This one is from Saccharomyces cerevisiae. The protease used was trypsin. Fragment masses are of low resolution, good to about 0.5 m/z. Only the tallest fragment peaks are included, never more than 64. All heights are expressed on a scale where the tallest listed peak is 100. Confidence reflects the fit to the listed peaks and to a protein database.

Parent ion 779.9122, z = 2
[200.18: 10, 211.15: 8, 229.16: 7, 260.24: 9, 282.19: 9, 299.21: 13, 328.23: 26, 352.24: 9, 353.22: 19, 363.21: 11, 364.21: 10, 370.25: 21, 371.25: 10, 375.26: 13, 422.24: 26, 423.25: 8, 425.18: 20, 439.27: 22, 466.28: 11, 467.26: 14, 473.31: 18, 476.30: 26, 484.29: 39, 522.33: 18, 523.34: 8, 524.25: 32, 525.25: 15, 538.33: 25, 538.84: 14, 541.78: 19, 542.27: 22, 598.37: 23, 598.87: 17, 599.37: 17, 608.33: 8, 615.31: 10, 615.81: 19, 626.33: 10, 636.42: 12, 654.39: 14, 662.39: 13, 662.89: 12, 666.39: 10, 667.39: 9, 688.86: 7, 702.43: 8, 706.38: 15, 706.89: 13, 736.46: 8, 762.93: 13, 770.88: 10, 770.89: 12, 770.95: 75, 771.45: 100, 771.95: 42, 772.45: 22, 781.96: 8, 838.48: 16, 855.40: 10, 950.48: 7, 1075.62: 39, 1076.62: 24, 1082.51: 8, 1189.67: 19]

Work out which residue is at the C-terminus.
K = lysine.

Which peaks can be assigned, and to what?
y2 = 260.24, y3 = 375.26, y4 = 522.33, y6 = 736.46, y9 = 1075.62, y9(2+) = 538.33, y10 = 1189.67, y12(2+) = 666.39, b3 = 299.21, b4 = 370.25, b5 = 484.29, b2-NH3 = 211.15, b3-NH3 = 282.19, b4-H2O = 352.24, b4-NH3 = 353.22, b5-H2O = 466.28, b5-NH3 = 467.26, a2 = 200.18, prec-H2O(2+) = 770.95, y4 M+1 = 523.34, y9 M+1 = 1076.62

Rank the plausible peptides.
QVAANPQNTIFDIK
How sure: confident

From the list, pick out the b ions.
b3, b4 and b5.

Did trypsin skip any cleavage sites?
There are none.